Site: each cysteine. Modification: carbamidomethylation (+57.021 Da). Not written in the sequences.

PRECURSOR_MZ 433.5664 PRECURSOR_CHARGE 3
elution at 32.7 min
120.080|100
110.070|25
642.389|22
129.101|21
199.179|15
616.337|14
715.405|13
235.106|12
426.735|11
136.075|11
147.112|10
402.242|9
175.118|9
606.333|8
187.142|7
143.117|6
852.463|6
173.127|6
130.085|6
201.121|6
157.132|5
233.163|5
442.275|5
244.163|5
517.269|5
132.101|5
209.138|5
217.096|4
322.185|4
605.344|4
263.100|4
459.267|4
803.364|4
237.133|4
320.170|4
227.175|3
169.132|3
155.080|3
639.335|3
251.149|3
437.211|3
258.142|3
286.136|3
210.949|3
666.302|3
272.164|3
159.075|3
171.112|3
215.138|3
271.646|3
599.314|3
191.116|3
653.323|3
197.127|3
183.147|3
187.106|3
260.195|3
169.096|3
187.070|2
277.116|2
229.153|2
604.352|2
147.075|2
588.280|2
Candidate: FDAIHVVDGVAR
Assignment confidence: 0.99
Other candidates: none close
Modifications: none
Theoretical neutral mass: 1297.6779 Da
Share of listed intensity explained: 53%
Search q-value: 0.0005
Observed mass: 1297.677 Da
Residues whose order the peaks leave open: F1-D2, A3-I4, G9-A11
Explained peaks:
120.080|100 [immonium F]
110.070|25 [immonium H]
642.389|22 [none]
129.101|21 [none]
199.179|15 [none]
616.337|14 [y6]
715.405|13 [y7]
235.106|12 [a2]
426.735|11 [y8^2+]
136.075|11 [none]
147.112|10 [none]
402.242|9 [y4]
175.118|9 [y1]
606.333|8 [none]
187.142|7 [none]
143.117|6 [int VA-CO]
852.463|6 [y8]
173.127|6 [none]
130.085|6 [none]
201.121|6 [none]
157.132|5 [none]
233.163|5 [none]
442.275|5 [none]
244.163|5 [none]
517.269|5 [y5]
132.101|5 [none]
209.138|5 [int HV-CO]
217.096|4 [none]
322.185|4 [int AIH]
605.344|4 [none]
263.100|4 [b2]
459.267|4 [none]
803.364|4 [none]
237.133|4 [int HV]
320.170|4 [none]
227.175|3 [none]
169.132|3 [none]
155.080|3 [none]
639.335|3 [none]
251.149|3 [int IH]
437.211|3 [int DAIH]
258.142|3 [none]
286.136|3 [none]
210.949|3 [none]
666.302|3 [none]
272.164|3 [none]
159.075|3 [int DA-CO]
171.112|3 [int VA]
215.138|3 [none]
271.646|3 [none]
599.314|3 [y6-NH3]
191.116|3 [none]
653.323|3 [none]
197.127|3 [none]
183.147|3 [none]
187.106|3 [none]
260.195|3 [none]
169.096|3 [none]
187.070|2 [int DA]
277.116|2 [none]
229.153|2 [none]
604.352|2 [none]
147.075|2 [none]
588.280|2 [none]

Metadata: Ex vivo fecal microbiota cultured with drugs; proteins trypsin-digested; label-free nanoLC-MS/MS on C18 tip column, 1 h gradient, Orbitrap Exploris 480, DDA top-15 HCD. Sample conditions: organism: human gut metagenome; material: feces (ex vivo cultured gut microbiota). The protease here was trypsin. Spectra were acquired by HCD fragmentation; the instrument was Orbitrap Exploris 480.